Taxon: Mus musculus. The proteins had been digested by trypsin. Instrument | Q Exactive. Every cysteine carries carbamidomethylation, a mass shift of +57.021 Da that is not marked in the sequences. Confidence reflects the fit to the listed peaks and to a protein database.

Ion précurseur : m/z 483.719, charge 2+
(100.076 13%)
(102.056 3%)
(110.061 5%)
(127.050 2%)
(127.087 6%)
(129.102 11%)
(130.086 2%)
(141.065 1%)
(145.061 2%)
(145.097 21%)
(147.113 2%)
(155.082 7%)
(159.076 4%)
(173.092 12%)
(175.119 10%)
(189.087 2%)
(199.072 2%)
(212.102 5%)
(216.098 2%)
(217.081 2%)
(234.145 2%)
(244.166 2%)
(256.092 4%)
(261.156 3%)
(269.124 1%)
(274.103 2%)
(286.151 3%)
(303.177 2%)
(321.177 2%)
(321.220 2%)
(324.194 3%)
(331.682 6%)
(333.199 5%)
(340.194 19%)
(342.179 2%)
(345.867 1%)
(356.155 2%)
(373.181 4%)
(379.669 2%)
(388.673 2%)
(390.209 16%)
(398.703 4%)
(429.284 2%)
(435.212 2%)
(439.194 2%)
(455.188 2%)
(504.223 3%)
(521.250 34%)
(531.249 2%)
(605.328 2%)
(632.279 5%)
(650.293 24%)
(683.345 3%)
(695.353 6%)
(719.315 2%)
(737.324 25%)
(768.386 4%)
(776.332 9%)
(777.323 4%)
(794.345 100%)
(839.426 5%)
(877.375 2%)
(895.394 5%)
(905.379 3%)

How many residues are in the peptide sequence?
9 residues long.

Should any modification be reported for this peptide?
Modifications to report: none.

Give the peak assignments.
ion	m/z
y7	794.345
y4	521.250
y6	737.324
y5	650.293
a2	145.097
y3	390.209
b2	173.092
y1	175.119
y7-H2O	776.332
b2-H2O	155.082
y8	895.394
y5-H2O	632.279
b3-H2O	212.102
y7-NH3	777.323
int GSE-H2O	256.092
int TG	159.076
y3-NH3	373.181
imm. E	102.056
y2-NH3	286.151
y4-NH3	504.223
int GS	145.061
int GSE	274.103
y2	303.177
int SE	217.081
y8-H2O++	439.194
int GS-H2O	127.050
y7-H2O++	388.673
y6-H2O	719.315
int SQ	216.098
int SE-CO	189.087
y8-H2O	877.375
int SE-H2O	199.072
int TG-H2O	141.065

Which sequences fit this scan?
ATGSEMSQR, almost certain, 99%
Further peaks fit a co-eluting peptide: KAYANVSSK, charge 2, m/z 484.26; its peaks: y1 147.113, y2 234.145, y3 321.177, y6 605.328, y7 768.386, y8 839.426